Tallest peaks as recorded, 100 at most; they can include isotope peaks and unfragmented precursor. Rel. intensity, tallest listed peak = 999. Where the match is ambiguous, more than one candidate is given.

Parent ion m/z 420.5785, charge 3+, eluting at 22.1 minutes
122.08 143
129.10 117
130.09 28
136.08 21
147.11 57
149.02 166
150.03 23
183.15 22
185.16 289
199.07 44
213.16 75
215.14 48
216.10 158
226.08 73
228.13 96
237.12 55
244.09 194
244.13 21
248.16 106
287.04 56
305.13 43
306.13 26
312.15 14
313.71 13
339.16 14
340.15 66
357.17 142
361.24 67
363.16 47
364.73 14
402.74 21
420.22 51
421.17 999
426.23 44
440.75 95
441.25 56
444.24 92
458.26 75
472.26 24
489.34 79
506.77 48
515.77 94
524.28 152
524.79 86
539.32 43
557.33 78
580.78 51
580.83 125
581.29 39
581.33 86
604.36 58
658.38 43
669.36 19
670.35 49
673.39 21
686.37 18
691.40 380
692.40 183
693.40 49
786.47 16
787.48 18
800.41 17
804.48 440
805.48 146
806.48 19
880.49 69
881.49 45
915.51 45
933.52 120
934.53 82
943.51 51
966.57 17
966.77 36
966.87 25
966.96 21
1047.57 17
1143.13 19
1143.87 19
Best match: VLNELSDKITK, 99%
Molecular formula: C55H98N14O19
Share of listed intensity explained: 58%
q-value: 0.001
Organism: Spironucleus salmonicida
Peak identities: 129.10 -> y1-H2O | 130.09 -> y1-NH3 | 147.11 -> y1 | 185.16 -> a2 | 213.16 -> b2 | 215.14 -> int(IT) | 216.10 -> int(NE-CO) | 226.08 -> int(NE-H2O) | 228.13 -> int(LN) | 244.09 -> int(NE) | 244.13 -> int(DK) | 248.16 -> y2 | 339.16 -> int(LNE-H2O) | 357.17 -> int(LNE) | 361.24 -> y3 | 402.74 -> y7 2+ | 444.24 -> int(LSDK) | 458.26 -> y8-H2O 2+ | 489.34 -> y4 | 515.77 -> y9-NH3 2+ | 524.28 -> y9 2+ | 524.79 -> y9 2+ M+1 | 580.83 -> y10 2+ | 581.33 -> y10 2+ M+1 | 604.36 -> y5 | 673.39 -> y6-H2O | 691.40 -> y6 | 692.40 -> y6 M+1 | 693.40 -> y6 M+2 | 786.47 -> y7-H2O | 804.48 -> y7 | 805.48 -> y7 M+1 | 806.48 -> y7 M+2 | 915.51 -> y8-H2O | 933.52 -> y8 | 934.53 -> y8 M+1 | 1047.57 -> y9

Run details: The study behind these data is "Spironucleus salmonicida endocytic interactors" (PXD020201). Organism: Spironucleus salmonicida. Proteolysis was carried out with trypsin. Measured on Orbitrap Fusion Lumos.